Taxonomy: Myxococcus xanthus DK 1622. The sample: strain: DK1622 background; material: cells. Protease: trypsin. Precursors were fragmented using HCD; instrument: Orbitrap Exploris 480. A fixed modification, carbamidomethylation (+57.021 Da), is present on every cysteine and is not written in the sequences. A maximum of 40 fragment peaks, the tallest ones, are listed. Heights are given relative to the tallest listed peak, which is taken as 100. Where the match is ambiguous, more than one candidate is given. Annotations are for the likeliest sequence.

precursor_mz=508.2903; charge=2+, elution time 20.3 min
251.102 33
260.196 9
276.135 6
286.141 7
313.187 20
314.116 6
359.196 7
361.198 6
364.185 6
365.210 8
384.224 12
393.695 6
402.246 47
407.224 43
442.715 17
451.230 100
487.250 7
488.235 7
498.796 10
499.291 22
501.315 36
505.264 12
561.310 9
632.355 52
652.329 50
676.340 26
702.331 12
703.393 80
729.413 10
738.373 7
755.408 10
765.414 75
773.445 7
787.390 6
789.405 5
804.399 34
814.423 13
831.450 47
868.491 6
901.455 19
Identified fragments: 402.246 = y4 | 501.315 = y5 +V | 632.355 = y6 +M | 703.393 = y7 +A | 831.450 = y8 +Q | 313.187 = b3 +ALQ | 384.224 = b4 +A | 814.423 = y8-NH3
Leading candidate: ALQAMVGVAR, confident, 99%
Modified residues: none | Matched intensity: 34% | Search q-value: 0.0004 | Protein: Twitching motility protein (MXAN_6705, Q1CXQ1) | Protein's organism: Myxococcus xanthus | Neutral mass: 1014.566 Da | Order not shown by the fragments: A1-L2, G7-R10
Likely interfering peptide: SYLFQETK/2 at m/z 508.26, with 251.102 = b2 | 364.185 = b3 | 505.264 = y4 | 652.329 = y5 | 765.414 = y6